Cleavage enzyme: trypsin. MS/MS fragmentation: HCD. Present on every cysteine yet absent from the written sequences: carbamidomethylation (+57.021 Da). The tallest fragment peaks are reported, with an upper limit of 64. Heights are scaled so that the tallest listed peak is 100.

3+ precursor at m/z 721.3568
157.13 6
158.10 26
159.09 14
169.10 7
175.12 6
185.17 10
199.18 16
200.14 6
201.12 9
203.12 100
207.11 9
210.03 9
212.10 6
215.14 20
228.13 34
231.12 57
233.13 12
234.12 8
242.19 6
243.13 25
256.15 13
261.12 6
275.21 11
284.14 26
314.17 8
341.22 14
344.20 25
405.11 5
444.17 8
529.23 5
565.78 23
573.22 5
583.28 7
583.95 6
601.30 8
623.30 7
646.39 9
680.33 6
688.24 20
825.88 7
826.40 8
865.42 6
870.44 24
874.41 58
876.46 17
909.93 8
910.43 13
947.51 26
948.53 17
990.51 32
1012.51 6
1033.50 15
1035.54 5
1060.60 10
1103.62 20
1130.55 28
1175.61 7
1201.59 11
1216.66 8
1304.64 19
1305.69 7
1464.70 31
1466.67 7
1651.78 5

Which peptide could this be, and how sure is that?
MVLAPWCEDIATEEEIKK
Match confidence: confident, 99%

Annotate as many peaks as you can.
159.09 -> imm. W, 169.10 -> internal-AP, 203.12 -> a2+, 215.14 -> internal-EI-CO, 231.12 -> b2+, 242.19 -> internal-IK, 243.13 -> internal-EI, 256.15 -> internal-PW-CO, 275.21 -> y2+, 284.14 -> internal-PW, 344.20 -> b3+, 405.11 -> internal-CED, 444.17 -> internal-PWC, 573.22 -> internal-PWCE, 646.39 -> y5+, 688.24 -> internal-PWCED, 825.88 -> y13++, 865.42 -> y14-H2O++, 874.41 -> y14++, 876.46 -> y7+, 909.93 -> y15++, 910.43 -> y15++ iso1, 947.51 -> y8+, 1060.60 -> y9+, 1175.61 -> y10+, 1304.64 -> y11+, 1464.70 -> y12+

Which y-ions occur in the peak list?
y2, y5, y7, y8, y9, y10, y11, y12, y13, y14 and y15.